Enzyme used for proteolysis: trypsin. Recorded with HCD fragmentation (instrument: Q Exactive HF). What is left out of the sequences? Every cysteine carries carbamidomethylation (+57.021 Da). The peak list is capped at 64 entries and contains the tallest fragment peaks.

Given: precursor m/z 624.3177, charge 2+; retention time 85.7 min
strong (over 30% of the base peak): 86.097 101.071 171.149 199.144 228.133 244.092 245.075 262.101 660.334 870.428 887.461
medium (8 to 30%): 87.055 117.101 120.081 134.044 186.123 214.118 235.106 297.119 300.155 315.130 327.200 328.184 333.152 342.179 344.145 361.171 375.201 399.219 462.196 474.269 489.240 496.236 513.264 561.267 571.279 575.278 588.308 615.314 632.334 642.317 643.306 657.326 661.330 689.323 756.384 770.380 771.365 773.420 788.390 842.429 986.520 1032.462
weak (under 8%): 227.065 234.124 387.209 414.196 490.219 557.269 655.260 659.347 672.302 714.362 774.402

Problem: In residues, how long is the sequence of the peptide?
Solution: Number of residues: 11.

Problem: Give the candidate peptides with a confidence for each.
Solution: VVEANFLNVQD (prob. 99%)

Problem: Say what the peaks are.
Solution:
m/z 86.097: imm(L/I)
m/z 87.055: imm(N)
m/z 101.071: imm(Q)
m/z 120.081: imm(F)
m/z 134.044: y1
m/z 171.149: a2
m/z 186.123: int NV-CO
m/z 199.144: b2
m/z 214.118: int NV
m/z 228.133: int LN
m/z 244.092: y2-H2O
m/z 245.075: y2-NH3
m/z 262.101: y2
m/z 297.119: int EAN-H2O
m/z 300.155: int VEA
m/z 315.130: int EAN
m/z 327.200: int LNV
m/z 328.184: b3
m/z 333.152: int ANF
m/z 344.145: y3-NH3
m/z 361.171: y3
m/z 375.201: int NFL
m/z 399.219: b4
m/z 414.196: int VEAN
m/z 462.196: int EANF
m/z 474.269: int FLNV
m/z 489.240: int NFLN
m/z 496.236: b5-NH3
m/z 513.264: b5
m/z 571.279: y5-NH3
m/z 588.308: y5
m/z 615.314: prec-H2O++
m/z 632.334: a6
m/z 642.317: b6-H2O
m/z 643.306: b6-NH3
m/z 660.334: b6
m/z 756.384: b7-NH3
m/z 773.420: b7
m/z 870.428: b8-NH3
m/z 887.461: b8
m/z 986.520: b9
m/z 1032.462: y9-NH3